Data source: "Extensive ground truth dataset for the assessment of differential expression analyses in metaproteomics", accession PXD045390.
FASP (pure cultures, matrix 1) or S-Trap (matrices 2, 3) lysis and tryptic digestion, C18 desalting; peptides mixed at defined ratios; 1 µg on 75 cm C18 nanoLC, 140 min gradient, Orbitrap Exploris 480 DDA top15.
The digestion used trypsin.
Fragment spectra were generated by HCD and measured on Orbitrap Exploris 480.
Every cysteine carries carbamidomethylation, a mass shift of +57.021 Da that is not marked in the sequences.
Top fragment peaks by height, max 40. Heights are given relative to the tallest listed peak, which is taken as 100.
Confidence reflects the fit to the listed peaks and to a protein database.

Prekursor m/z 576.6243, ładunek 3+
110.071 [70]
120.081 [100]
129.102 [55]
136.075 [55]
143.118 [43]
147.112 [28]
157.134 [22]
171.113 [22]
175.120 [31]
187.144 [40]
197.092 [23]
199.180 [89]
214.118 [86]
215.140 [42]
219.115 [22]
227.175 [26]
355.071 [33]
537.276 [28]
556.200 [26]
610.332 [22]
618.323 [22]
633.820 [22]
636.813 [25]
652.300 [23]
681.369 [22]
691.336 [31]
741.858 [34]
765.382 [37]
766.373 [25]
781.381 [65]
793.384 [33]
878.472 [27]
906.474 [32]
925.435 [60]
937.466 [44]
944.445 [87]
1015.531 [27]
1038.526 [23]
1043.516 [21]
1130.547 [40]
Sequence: VNLEAASVYYDEARK (0.99)
PTMs: none | Calculated monoisotopic mass: 1726.8526 Da | Mass error: -0.9 ppm | Intensity explained: 32% | Precursor neutral mass: 1726.851 Da | Order not fixed by the main ion series: V1-N2, L3-E4, D11-R14
Assigned peaks: {"y1-H2O": 129.10, "imm(Y)": 136.08, "y1": 147.11, "b2-NH3": 197.09, "b2": 214.12, "y5": 618.32, "y11 2+": 636.81, "y6": 781.38, "y7": 944.45, "y8": 1043.52, "y9": 1130.55}
Probably mixed in: QSGDGEFTTDGGHHIIDASFGR (4+, m/z 576.76): y1 175.12, y5 537.28, y6 652.30, y7 765.38, y8 878.47, y9 1015.53